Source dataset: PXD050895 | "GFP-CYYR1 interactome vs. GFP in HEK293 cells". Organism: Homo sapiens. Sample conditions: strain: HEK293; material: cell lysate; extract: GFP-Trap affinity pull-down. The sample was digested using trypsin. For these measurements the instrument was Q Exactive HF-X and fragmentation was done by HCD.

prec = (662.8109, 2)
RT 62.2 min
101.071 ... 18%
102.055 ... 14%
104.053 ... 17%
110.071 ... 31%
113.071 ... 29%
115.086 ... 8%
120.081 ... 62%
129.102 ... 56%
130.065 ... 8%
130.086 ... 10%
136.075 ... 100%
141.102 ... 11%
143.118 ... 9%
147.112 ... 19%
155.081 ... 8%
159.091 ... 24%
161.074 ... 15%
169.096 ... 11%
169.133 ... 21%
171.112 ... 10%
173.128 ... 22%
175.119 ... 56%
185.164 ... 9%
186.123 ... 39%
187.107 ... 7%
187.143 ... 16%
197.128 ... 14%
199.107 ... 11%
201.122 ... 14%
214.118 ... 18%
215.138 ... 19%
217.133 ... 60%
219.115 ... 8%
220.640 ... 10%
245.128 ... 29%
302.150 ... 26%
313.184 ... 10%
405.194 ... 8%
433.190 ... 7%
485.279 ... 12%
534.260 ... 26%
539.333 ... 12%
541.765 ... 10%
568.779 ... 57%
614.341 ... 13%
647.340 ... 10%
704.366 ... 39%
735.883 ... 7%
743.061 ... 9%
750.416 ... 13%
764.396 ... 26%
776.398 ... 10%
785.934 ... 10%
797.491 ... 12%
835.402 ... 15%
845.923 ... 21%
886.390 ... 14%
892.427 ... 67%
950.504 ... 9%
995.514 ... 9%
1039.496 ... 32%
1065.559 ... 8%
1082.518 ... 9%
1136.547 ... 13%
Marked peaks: y1 +R at 175.119, y5 at 534.260, y6 +L at 647.340, y7 +G at 704.366, y8 +M at 835.402, y9 +G at 892.427, y10 +F at 1039.496, y11 +P at 1136.547, y11²⁺ at 568.779, b4 at 433.190, y2-NH3 at 245.128, a2 at 161.074, a4 at 405.194, internal PFG at 302.150, immonium M at 104.053, immonium F at 120.081
Rank 1: GMPFGMGLGNTSR
Estimated confidence: very strong, 99%
Other candidates: none
Modifications: none
Error: +0.7 ppm
Protein: Trinucleotide repeat-containing gene 6B protein (TNRC6B, Q9UPQ9)
Protein positions: 393-405
Taxon: Homo sapiens
Precursor neutral mass: 1323.607 Da